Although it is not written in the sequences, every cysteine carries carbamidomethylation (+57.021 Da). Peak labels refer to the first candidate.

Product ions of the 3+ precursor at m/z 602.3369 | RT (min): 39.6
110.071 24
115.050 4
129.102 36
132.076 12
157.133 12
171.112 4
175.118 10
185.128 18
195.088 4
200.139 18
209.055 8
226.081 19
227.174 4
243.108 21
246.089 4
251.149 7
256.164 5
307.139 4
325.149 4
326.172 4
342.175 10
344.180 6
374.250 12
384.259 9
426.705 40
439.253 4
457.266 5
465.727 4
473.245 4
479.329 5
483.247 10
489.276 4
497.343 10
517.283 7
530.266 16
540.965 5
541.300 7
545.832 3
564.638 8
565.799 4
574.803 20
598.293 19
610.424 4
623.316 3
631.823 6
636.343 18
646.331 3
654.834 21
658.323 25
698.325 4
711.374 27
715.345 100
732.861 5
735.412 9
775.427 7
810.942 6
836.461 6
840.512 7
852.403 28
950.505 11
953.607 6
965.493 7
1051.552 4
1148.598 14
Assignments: 175.118 -> y1 | 473.245 -> y5 | 530.266 -> y6 | 658.323 -> y8 | 715.345 -> y9 | 852.403 -> y10 | 426.705 -> y10^2+ | 965.493 -> y11 | 483.247 -> y11^2+ | 598.293 -> y13^2+ | 654.834 -> y14^2+ | 711.374 -> y15^2+ | 698.325 -> y9-NH3 | 115.050 -> internal GG | 195.088 -> internal HG | 227.174 -> internal LL | 243.108 -> internal GGAG | 251.149 -> internal IH | 326.172 -> internal LTE-H2O | 344.180 -> internal LTE | 457.266 -> internal LLTE | 110.071 -> Imm-H
Assignment: RARLLTEIHGGAGGPSGR
Est. probability: 0.90
Runners-up: none
Modifications: none
Theoretical neutral mass: 1803.9816 Da
Error: +4.0 ppm
Intensity explained: 52%
Protein: Ubiquitin-conjugating enzyme E2 S (UBE2S, Q16763)
Position in protein: 147-164
Protein's organism: Homo sapiens
Observed mass: 1803.989 Da
Order taken from the database: R1-R3, T6-E7, G11-A12, G14-G17

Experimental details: Origin (species): Homo sapiens. Precursor fragmentation: HCD.